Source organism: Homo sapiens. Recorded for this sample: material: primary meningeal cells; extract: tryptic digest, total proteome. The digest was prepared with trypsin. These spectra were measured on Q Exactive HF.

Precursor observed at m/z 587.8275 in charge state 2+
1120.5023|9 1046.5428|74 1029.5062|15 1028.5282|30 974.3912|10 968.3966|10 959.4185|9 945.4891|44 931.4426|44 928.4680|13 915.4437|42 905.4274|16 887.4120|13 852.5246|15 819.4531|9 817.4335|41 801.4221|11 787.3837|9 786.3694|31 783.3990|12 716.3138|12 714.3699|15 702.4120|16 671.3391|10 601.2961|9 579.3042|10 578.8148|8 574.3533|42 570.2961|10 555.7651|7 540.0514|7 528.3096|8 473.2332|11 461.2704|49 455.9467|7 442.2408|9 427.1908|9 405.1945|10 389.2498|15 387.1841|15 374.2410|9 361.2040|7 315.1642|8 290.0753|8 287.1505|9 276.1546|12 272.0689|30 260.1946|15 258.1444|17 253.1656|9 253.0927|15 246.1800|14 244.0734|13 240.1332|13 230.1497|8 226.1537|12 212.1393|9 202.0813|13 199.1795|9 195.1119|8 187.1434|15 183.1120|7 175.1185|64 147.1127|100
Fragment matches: {"y1": 147.1127, "internal-SN": 202.0813, "b2-H2O": 212.1393, "b2": 230.1497, "y2": 260.1946, "internal-ISN": 315.1642, "y3": 374.2410, "y4": 461.2704, "b4": 473.2332, "y5": 574.3533, "prec-H2O 2+": 578.8148, "prec-NH3 2+": 579.3042, "b5": 601.2961, "y6": 702.4120, "b6": 714.3699, "b7-H2O": 783.3990, "b7": 801.4221, "y7": 817.4335, "b8": 915.4437, "y8-NH3": 928.4680, "y8": 945.4891, "b9": 1028.5282, "y9-NH3": 1029.5062, "y9": 1046.5428}
ID: KTQDQISNIK
Est. probability: 0.99
Modifications: none | Formula: C49H87N15O18 | Explained intensity: 52% | Backbone bonds with an ion: 9 of 9 | From protein: LIM and SH3 domain protein 1 (LASP1, Q14847) | Species: Homo sapiens | Stretches of unproven order: none